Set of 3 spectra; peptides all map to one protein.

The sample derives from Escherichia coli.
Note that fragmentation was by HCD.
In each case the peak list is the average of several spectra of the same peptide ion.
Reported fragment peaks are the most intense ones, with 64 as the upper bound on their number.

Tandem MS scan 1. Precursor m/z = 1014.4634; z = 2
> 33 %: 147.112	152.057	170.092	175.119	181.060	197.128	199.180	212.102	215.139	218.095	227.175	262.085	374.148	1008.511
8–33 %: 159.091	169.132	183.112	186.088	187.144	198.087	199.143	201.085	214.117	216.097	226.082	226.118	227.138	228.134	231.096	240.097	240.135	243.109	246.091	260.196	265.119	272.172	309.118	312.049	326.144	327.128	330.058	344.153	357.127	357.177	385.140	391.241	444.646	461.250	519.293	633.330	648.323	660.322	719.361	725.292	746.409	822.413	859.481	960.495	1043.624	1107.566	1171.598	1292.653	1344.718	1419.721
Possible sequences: {"NMQNTM[Oxidation]GQVTTSAEQMLK": "confident, 98%"}
Fragment ions:
ion	m/z
y9+	1008.511
y1+	147.112
b3+	374.148
a2+	218.095
internal QNT-H2O	326.144
y6+	719.361
y5+	648.323
y2+	260.196
y10+	1107.566
y4+	519.293
b2+	246.091
y12+	1292.653
b3-NH3+	357.127
y3+	391.241
internal QNT	344.153

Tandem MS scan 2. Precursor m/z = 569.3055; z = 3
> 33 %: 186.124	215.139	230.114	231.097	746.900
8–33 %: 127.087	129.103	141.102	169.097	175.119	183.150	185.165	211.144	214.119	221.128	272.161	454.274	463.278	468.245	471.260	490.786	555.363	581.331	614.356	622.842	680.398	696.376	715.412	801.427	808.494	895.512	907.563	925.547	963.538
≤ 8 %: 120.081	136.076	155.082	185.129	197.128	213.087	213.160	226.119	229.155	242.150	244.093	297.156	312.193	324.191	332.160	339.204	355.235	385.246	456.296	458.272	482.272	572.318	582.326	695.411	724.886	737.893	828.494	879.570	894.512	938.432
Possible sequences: {"NVTFTYPGRDVPALR": "confident, 99%"}
Fragment ions:
ion	m/z
y13++	746.900
a2+	186.124
y12++	696.376
y11++	622.842
y1+	175.119
b2+	214.119
y5+	555.363
y9-NH3+	963.538
y9++	490.786
y10++	572.318
immonium F	120.081
immonium Y	136.076
y4+	456.296
y9-NH3++	482.272
y13-H2O++	737.893
b3-H2O+	297.156

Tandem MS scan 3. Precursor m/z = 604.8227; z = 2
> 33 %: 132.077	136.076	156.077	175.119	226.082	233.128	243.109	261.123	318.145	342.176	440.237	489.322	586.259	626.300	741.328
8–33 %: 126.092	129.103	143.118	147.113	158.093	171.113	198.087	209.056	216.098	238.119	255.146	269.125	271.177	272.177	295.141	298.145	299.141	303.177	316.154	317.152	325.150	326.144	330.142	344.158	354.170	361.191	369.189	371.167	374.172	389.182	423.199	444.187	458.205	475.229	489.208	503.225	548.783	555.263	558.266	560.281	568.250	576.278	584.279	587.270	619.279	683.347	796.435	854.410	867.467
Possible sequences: {"NQVALVSQNVH": "confident, 99%"}
Fragment ions:
ion	m/z
b2+	243.109
b2-NH3+	226.082
y1+	156.077
b3+	342.176
y5+	584.279
y8+	867.467
y6+	683.347
internal SQN	330.142
y2+	255.146
b3-NH3+	325.150
y7+	796.435
y3+	369.189

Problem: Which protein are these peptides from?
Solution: ATP-dependent lipid A-core flippase (msbA, P60752).

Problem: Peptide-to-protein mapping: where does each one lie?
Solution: NMQNTMGQVTTSAEQMLK (195-212), NVTFTYPGRDVPALR (346-360), NQVALVSQNVH (417-427).

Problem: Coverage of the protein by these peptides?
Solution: 44 of its 582 residues (8%).